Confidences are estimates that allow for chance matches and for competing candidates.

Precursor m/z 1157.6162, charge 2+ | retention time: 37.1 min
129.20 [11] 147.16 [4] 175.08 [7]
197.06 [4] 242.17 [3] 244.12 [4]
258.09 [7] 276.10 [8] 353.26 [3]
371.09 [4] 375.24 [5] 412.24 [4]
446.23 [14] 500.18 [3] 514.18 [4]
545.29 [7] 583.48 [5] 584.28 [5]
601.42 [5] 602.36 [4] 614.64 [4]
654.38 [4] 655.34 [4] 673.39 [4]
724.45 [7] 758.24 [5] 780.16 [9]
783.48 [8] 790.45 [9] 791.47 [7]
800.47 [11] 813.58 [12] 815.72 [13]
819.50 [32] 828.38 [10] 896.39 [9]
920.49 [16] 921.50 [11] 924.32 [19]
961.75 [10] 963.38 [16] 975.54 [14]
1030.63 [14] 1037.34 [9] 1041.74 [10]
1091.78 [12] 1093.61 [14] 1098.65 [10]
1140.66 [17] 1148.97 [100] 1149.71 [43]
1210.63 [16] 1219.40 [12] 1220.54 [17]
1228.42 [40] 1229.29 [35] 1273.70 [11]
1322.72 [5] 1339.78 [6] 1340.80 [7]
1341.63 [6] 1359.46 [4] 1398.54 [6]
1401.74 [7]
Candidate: QLEETKALQGQISSQQVAVEK 0.99
Modified residues: none; Calculated mass: 2313.2176 Da; Precursor mass error: +0.1 ppm; Cleavages seen: 16 of 20; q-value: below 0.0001; Source protein: Dystonin (Dst, Q91ZU6); Protein's organism: Mus musculus
Identified fragments:
m/z 129.20: y1-H2O
m/z 147.16: y1
m/z 242.17: b2
m/z 258.09: y2-H2O
m/z 276.10: y2
m/z 353.26: b3-H2O
m/z 371.09: b3
m/z 375.24: y3
m/z 446.23: y4
m/z 500.18: b4
m/z 545.29: y5
m/z 601.42: b5
m/z 655.34: y6-H2O
m/z 673.39: y6
m/z 783.48: y7-H2O or b7-NH3
m/z 800.47: b7
m/z 896.39: b8-NH3
m/z 975.54: y9
m/z 1037.34: y19 2+
m/z 1041.74: b9
m/z 1093.61: y20 2+
m/z 1098.65: b10
m/z 1148.97: p-H2O 2+
m/z 1273.70: y12
m/z 1322.72: b12-NH3
m/z 1339.78: b12
m/z 1401.74: y13

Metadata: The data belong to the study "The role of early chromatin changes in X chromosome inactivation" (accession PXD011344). Material from Mus musculus was analysed. The sample: strain: TX1072 female embryonic stem cell line or derived clone; material: embryonic stem cell nuclear extract; extract: anti-FLAG immunoprecipitation, on-bead digest. Proteins were cut into peptides with trypsin. How were the spectra acquired? On Orbitrap Fusion, using HCD. MS2 resolution: low (0.5 m/z tolerance).